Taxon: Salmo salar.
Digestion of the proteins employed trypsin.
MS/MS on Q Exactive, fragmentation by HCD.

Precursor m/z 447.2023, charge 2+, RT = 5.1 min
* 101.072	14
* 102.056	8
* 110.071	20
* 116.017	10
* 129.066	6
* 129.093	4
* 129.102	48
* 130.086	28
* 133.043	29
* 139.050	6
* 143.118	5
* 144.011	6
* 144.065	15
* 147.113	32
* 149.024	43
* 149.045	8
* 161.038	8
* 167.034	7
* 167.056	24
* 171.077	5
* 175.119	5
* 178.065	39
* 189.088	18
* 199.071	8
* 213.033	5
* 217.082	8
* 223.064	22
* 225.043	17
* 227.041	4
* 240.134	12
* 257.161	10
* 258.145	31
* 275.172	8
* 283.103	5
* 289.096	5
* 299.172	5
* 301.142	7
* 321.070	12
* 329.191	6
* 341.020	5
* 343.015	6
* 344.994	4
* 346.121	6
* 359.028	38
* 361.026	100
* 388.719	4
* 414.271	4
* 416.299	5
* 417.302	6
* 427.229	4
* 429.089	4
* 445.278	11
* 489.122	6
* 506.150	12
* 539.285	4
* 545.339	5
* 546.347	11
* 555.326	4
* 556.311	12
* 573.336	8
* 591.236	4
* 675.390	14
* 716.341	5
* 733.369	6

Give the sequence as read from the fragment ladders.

The precursor, m/z 447.2023 with charge state 2+, has neutral mass 892.390 Da.

y ladder (C-terminus first), start = water + proton (19.018):
y1 147.113: +128.095 = K
y2 275.172: +128.059 = Q
y4 445.278: +170.106 = possibly A + V, or G + L/I (order not shown)
y5 573.336: +128.058 = Q
y6 733.369: +160.033 = C(+57.02)
Between the last y ion and the whole peptide (MH+): 160.03 = C(+57.02)

b series, reading in from the N-terminus, initial value a proton (1.007):
b2 321.070: +320.063 = a mass that would fit C(+57.02) + C(+57.02)
b4 506.150: +185.080 = possibly A + N, or G + Q (order not shown)
From the end of the b ladder to the whole peptide (MH+, less water): 369.24 = a gap that this step does not resolve

Between the cleavages of b 506.150 and y 445.278, by the precursor mass: 57.02 = G
Between the cleavages of b 506.150 and y 275.172, by the precursor mass: 113.08 = L/I

The spectrum is assigned to C(cam)C(cam)QGIQK, calculated mass 892.390 Da. The masses do not tell L from I, so that choice is not read from the ladders.

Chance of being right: 99%
Assigned peaks: y1-18 (129.10); y1 (147.11); y2-17 (258.15); a1 (133.04); y1-17 (130.09); Imm-Q (101.07); b2 (321.07); b4 (506.15); y5-17 (556.31); y4 (445.28); y2-18 (257.16); y2 (275.17); y5 (573.34); internal-C(cam)QG (346.12); y6 (733.37); b4-17 (489.12); internal-QGI (299.17); y6-17 (716.34); internal-QGIQ (427.23)